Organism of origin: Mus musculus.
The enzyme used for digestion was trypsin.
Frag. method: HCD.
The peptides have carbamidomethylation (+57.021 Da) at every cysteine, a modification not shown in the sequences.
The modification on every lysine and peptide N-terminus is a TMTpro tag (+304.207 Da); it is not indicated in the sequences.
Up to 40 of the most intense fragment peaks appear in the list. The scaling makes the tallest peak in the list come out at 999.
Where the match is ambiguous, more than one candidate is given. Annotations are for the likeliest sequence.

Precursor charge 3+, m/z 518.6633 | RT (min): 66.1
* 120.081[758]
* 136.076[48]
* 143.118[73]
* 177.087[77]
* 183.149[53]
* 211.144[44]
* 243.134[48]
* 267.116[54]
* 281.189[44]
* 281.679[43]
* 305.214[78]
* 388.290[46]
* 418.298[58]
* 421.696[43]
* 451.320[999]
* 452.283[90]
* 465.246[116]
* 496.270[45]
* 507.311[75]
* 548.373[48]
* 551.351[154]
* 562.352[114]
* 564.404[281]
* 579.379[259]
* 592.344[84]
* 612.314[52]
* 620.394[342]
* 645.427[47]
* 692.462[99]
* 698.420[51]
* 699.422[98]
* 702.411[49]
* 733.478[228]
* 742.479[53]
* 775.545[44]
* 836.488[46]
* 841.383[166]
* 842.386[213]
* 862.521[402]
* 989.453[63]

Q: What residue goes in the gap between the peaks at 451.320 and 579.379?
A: For a gap of 128.059, the match is glutamine (Q), with residue mass 128.059.

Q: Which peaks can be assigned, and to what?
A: 243.134 internal LE, 281.679 y2-17(2+), 305.214 tag ion, 451.320 y1, 507.311 b2, 562.352 y2-17, 579.379 y2, 620.394 b3, 692.462 y3, 733.478 b4, 862.521 b5

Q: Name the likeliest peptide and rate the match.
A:
1) TTLLELQK - 99%

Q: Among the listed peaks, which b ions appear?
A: b2, b3, b4 and b5.

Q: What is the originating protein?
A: Ubiquitin carboxyl-terminal hydrolase 34 (Usp34, Q6ZQ93), residues 1972 to 1979.

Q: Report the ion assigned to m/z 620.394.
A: The ion b3 accounts for m/z 620.394: the first 3 residues (TTL), charge 1+.